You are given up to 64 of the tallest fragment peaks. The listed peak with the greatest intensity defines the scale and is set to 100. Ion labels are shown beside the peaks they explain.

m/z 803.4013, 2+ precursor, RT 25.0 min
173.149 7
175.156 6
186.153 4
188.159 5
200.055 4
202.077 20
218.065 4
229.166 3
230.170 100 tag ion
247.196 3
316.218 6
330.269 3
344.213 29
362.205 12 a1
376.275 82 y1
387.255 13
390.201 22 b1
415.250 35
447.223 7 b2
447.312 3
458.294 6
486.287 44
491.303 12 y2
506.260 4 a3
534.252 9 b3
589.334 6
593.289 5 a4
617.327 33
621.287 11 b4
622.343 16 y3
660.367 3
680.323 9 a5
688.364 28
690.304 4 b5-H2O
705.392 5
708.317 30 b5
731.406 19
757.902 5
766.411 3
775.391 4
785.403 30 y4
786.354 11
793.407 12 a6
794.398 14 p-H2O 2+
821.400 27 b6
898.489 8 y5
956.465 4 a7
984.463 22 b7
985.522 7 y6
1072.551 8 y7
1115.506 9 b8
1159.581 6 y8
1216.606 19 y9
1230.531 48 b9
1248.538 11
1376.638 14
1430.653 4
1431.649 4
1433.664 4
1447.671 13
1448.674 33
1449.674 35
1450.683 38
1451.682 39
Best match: (tmt)-C(cam)GSSSIYMDK(tmt)
Probability correct: 99%
Also possible: none found
Modified residues: a TMT 6/10/11-plex tag on the N-terminus, carbamidomethylation on C1 and a TMT 6/10/11-plex tag on K10
Monoisotopic mass: 1604.7944 Da
Mass error: -4.0 ppm
Share of listed intensity explained: 51%
Source protein: Vgr family protein (EU348_20590, A0A411DSY7)
Residues: 622-631
Observed mass: 1604.788 Da
Termini: one end was not made by the enzyme
Order not shown by the fragments: none

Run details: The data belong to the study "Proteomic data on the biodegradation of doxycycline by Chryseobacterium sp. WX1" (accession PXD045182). The sample comes from Chryseobacterium sp. P567. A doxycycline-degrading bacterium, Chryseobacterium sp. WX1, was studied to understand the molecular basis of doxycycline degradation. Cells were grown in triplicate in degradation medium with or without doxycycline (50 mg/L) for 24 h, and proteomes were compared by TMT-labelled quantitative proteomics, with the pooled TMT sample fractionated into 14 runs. Conditions of this sample: strain: WX1; material: cells; time: 24 h; medium: doxycycline degradation medium. The peptides come from proteins digested with trypsin. Spectra were acquired by HCD fragmentation; the instrument was Orbitrap Exploris 480.